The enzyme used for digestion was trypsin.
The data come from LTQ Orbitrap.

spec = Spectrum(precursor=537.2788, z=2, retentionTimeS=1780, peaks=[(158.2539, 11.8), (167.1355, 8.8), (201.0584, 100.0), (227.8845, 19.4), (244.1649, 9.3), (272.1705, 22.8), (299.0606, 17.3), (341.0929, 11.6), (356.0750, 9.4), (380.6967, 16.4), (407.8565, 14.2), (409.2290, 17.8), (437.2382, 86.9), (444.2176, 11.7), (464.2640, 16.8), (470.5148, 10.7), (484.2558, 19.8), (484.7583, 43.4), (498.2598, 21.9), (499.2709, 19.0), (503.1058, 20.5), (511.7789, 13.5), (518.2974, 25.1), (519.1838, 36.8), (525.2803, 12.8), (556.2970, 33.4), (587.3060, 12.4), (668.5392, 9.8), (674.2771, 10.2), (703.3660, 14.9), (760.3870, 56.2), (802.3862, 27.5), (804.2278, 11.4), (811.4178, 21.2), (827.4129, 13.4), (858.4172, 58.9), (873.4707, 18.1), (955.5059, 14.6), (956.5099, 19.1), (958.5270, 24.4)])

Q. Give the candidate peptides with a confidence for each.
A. AEIGFFHPR
Chance of being right: 99%

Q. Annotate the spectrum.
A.
- y7++, 437.2382
- y6, 760.3870
- y4, 556.2970
- b7, 802.3862
- y2, 272.1705
- y7, 873.4707
- y3, 409.2290
- y6++, 380.6967
- y5, 703.3660

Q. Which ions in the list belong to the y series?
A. y2, y3, y4, y5, y6 and y7.

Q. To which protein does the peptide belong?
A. Apolipophorins (A0A8R2AHC4), residues 2209 to 2217 (shared; other genes: 2).